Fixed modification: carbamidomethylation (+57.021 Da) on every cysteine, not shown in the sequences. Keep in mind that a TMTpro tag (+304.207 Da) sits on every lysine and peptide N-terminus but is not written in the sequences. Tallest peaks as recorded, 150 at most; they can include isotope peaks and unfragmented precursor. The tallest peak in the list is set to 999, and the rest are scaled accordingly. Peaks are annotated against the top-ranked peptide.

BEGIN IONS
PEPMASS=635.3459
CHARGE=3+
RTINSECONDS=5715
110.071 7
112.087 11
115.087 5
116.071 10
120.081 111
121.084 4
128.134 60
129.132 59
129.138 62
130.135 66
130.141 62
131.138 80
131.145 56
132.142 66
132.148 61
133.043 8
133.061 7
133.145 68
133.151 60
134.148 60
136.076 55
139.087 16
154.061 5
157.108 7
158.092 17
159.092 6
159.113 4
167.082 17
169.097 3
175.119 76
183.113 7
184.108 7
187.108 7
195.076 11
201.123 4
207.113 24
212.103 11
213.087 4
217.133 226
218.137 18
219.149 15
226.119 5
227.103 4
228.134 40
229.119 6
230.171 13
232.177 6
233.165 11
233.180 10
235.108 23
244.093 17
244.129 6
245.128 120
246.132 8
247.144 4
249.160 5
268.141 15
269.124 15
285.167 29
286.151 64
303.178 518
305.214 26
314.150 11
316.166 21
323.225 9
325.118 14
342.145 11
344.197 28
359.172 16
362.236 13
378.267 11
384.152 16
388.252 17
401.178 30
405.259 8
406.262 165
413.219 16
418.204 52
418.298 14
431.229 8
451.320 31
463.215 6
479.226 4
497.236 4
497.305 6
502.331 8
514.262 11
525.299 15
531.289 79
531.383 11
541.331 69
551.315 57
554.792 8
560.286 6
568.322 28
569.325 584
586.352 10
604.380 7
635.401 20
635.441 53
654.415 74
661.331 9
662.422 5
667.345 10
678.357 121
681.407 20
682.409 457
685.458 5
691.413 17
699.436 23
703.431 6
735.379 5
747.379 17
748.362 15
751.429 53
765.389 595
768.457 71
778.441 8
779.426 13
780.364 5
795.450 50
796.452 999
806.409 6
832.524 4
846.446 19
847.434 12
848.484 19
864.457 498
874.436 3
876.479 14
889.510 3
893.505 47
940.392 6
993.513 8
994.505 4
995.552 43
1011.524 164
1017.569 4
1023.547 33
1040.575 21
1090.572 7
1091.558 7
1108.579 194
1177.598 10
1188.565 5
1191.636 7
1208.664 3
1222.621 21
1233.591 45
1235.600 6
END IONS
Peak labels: 112.09 Imm-R-NH3; 120.08 Imm-F; 121.08 Imm-F isotope; 128.13 reporter; 129.13 reporter; 129.14 reporter; 130.14 reporter; 130.14 reporter; 131.14 reporter; 131.15 reporter; 132.14 reporter; 132.15 reporter; 133.15 reporter; 133.15 reporter; 134.15 reporter; 136.08 Imm-Y; 157.11 y_1-H2O+; 158.09 y_1-NH3+; 159.11 internal-VS-CO; 169.10 internal-VS-H2O; 175.12 y_1+; 184.11 internal-NP-CO; 187.11 internal-VS; 201.12 internal-ID-CO; 207.11 internal-SF-CO; 212.10 internal-NP; 217.13 internal-PF-CO; 218.14 internal-PF-CO isotope; 219.15 internal-FV-CO; 228.13 internal-IN; 229.12 internal-ID; 235.11 internal-SF; 244.09 internal-DQ; 245.13 internal-PF; 246.13 internal-PF isotope; 247.14 internal-FV; 285.17 y_2-H2O+; 286.15 y_2-NH3+; 303.18 y_2+; 305.21 cleaved tag; 344.20 internal-PFV; 359.17 internal-NPF; 378.27 a_1+; 401.18 y_3-NH3+; 406.26 b_1+; 418.20 y_3+; 431.23 internal-PFVS; 463.22 internal-SFID; 514.26 y_4-NH3+; 531.29 y_4+; 541.33 a_2+; 551.32 b_2-H2O+; 554.79 y_9++; 569.33 b_2+; 654.42 a_3+; 661.33 y_5-NH3+; 678.36 y_5+; 682.41 b_3+; 747.38 y_6-H2O+; 748.36 y_6-NH3+; 765.39 y_6+; 768.46 a_4+; 778.44 b_4-H2O+; 779.43 b_4-NH3+; 796.45 b_4+; 846.45 y_7-H2O+; 847.43 y_7-NH3+; 864.46 y_7+; 876.48 b_5-NH3+; 893.51 b_5+; 993.51 y_8-H2O+; 1011.52 y_8+; 1023.55 b_6-NH3+; 1040.58 b_6+; 1090.57 y_9-H2O+; 1091.56 y_9-NH3+; 1108.58 y_9+; 1208.66 b_8-H2O+; 1222.62 y_10+
Proposed peptide: TYINPFVSFIDQR, almost certain, 99%
Modifications: only the fixed ones
Matched intensity: 88%
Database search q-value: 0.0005
Residues whose order the peaks leave open: none

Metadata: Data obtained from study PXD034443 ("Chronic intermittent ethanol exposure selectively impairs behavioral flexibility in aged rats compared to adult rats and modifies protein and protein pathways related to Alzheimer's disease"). Derived from Rattus norvegicus. Experimental condition: material: hippocampus; time: aged (70 weeks old at start); tmt mix: ethanol gavage and water gavage rats; fraction: 5. Proteins were digested with trypsin. MS used: Q Exactive HF.